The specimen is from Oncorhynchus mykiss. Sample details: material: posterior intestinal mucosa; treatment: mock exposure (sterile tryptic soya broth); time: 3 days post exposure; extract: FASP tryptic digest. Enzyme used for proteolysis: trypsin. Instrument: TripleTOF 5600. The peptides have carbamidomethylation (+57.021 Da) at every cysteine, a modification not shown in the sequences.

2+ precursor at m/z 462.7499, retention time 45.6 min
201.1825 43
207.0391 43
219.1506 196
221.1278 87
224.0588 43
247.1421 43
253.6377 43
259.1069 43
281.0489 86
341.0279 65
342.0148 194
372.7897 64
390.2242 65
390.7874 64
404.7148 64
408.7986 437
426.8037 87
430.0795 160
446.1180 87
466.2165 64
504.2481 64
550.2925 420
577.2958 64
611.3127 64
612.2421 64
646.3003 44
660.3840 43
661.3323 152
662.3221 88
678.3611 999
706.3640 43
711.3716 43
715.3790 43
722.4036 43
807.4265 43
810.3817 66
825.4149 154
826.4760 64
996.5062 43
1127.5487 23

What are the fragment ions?
550.2925 → y4
678.3611 → y5 +Q
825.4149 → y6 +F
247.1421 → b2 +VF
504.2481 → b4 +QE
661.3323 → y5-17
807.4265 → y6-18
219.1506 → a2

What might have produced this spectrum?
VFQEFVR
Conf.: 90%
Alternatives: none found